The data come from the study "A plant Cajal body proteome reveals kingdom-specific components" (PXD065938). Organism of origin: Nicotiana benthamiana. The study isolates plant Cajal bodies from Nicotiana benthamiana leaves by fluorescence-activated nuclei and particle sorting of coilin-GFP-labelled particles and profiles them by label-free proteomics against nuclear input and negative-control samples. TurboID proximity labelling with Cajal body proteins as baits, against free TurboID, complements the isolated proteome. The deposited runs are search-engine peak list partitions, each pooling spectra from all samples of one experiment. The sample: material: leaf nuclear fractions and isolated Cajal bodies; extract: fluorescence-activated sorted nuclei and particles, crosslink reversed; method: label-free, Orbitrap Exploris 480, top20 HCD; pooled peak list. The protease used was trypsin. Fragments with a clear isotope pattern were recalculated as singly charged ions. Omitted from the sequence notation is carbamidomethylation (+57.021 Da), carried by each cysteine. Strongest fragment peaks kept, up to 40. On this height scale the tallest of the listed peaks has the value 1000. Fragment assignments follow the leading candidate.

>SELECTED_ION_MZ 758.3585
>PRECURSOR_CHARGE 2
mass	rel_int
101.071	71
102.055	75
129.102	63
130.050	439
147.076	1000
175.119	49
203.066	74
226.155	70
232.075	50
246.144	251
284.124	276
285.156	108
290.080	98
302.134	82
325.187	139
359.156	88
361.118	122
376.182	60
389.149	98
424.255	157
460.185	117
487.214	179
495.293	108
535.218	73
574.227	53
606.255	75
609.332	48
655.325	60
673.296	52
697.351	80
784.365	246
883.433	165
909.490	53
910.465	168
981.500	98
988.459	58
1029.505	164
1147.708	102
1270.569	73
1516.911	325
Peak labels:
y1+	147.076
y2+	246.144
y4+	535.218
y5+	606.255
y9+	1029.505
b2+	203.066
b3+	302.134
b4+	359.156
b5+	487.214
b7+	697.351
b9+	910.465
b10+	981.500
b12+	1270.569
y1-NH3+	130.050
b3-H2O+	284.124
int. AC	232.075
int. VGQ	285.156
int. CE	290.080
int. PIN	325.187
int. ACE	361.118
int. CEV	389.149
int. PINV	424.255
int. VACE	460.185
int. PINVA	495.293
int. PINVAC	655.325
Imm-Q	101.071
Imm-E	102.055
Call: DSVGQPINVACEVQ, probability 99%
Modifications: only the fixed ones
Elemental formula: C62H102N18O24S
Precursor mass error: -0.7 ppm
Intensity explained: 76%